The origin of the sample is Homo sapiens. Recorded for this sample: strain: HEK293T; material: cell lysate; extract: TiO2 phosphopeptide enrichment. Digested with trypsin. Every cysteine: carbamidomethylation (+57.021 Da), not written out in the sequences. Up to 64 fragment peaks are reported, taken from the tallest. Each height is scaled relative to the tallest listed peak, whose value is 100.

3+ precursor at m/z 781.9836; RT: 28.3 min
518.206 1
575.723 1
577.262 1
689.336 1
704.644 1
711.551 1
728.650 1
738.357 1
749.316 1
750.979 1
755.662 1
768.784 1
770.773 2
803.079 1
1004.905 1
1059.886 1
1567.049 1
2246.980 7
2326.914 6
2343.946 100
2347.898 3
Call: KPY[Phospho]RIES[Phospho]DEEEDFENVGK
Conf.: 0.60
Explained peaks:
- y16++, 1059.886
- b5, 738.357
- b11++, 768.784
- prec-H3PO4+++, 749.316
- prec, 2343.946